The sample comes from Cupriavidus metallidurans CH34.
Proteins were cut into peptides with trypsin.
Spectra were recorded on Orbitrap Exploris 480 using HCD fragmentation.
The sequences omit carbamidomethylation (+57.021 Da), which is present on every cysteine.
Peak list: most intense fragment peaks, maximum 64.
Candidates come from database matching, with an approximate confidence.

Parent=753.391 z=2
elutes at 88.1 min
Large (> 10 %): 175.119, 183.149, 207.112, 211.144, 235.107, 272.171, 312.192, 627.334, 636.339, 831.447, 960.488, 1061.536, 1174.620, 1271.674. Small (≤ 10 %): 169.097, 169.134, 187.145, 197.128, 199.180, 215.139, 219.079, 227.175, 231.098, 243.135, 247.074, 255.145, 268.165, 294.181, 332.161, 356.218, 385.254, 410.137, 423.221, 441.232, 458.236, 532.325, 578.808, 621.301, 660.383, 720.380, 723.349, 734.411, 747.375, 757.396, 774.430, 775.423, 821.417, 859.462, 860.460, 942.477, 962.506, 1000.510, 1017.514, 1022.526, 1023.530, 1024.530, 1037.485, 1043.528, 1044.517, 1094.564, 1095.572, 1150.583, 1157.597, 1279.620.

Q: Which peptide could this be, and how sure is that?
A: {"YAPLTEGNQFLPR": 0.99}

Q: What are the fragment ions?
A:
mz,ion
169.10,AP internal
175.12,y1
183.15,PL-CO internal
187.15,LT-CO internal
197.13,LT-H2O internal
207.11,a2
211.14,PL internal
215.14,LT internal
231.10,TE internal
235.11,b2
255.15,y2-NH3
272.17,y2
294.18,PLT-H2O internal
312.19,PLT internal
332.16,b3
385.25,y3
441.23,PLTE internal
532.33,y4
578.81,y10-H2O^2
627.33,y11-H2O^2
636.34,y11^2
660.38,y5
757.40,y6-NH3
774.43,y6
831.45,y7
942.48,y8-H2O
960.49,y8
1043.53,y9-H2O
1044.52,y9-NH3
1061.54,y9
1157.60,y10-NH3
1174.62,y10
1271.67,y11

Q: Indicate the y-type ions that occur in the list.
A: y1, y2, y3, y4, y5, y6, y7, y8, y9, y10 and y11.

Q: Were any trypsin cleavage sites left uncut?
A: Missed cleavages: none.